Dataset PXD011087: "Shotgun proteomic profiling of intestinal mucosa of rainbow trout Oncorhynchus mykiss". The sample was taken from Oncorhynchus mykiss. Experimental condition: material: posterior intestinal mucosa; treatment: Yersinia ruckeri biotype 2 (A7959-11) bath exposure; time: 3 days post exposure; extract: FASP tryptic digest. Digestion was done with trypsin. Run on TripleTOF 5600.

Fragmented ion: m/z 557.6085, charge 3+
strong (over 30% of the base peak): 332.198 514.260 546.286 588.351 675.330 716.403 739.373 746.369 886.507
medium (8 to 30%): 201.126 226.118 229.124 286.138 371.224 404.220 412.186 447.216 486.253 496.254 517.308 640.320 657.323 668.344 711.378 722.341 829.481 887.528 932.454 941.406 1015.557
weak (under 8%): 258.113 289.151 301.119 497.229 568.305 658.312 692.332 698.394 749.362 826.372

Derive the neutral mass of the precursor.
1669.804 Da, calculated as (m/z − 1.00728) × 3.

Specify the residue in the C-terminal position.
Lysine, written K.

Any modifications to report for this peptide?
Modifications to report: none.

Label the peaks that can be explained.
PGA internal at 226.118 | y3 at 332.198 | y4 at 447.216 | b5-H2O at 496.254 | b5-NH3 at 497.229 | b5 at 514.260 | y5 at 546.286 | y6-H2O at 657.323 | y6-NH3 at 658.312 | b7 at 668.344 | y6 at 675.330 | a8 at 711.378 | b8-NH3 at 722.341 | b8 at 739.373 | y7 at 746.369 | y8 at 932.454

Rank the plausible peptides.
GNDKVPGAWAEVDGQK - 99%

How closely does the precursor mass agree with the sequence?
Error in ppm: -1.4 (calculated m/z 557.6093).